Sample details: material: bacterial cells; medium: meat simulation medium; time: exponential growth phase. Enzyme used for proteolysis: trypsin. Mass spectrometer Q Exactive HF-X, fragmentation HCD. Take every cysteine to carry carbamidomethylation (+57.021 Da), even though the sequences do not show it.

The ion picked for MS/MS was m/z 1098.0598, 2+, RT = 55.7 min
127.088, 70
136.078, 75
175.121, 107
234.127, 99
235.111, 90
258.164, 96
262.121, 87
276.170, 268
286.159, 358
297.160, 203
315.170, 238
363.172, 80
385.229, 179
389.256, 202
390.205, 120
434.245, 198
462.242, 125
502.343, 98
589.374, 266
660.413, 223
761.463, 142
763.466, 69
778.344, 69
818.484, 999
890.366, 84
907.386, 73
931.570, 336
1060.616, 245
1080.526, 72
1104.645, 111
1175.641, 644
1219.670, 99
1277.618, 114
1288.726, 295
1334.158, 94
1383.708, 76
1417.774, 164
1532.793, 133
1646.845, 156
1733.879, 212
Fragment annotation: 175.121: y(1) | 234.127: internal-NF-CO | 235.111: internal-FS | 262.121: internal-NF | 276.170: y(2) | 297.160: b(3)-H2O | 315.170: b(3) | 363.172: internal-TNF | 389.256: y(3) | 434.245: a(4) | 462.242: b(4) | 502.343: y(4) | 589.374: y(5) | 660.413: y(6) | 761.463: y(7) | 778.344: b(7) | 818.484: y(8) | 890.366: b(8)-NH3 | 907.386: b(8) | 931.570: y(9) | 1060.616: y(10) | 1175.641: y(11) | 1288.726: y(12) | 1417.774: y(13) | 1532.793: y(14) | 1646.845: y(15) | 1733.879: y(16)
Candidate: VTNFSNDEIDEIGTASLITR (prob. 99%)
Mods: none
Elemental formula: C93H151N25O36
Error: +13.5 ppm
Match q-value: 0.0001
Taxon: Carnobacterium maltaromaticum
Precursor neutral mass: 2194.105 Da
Order not shown by the fragments: V1-N3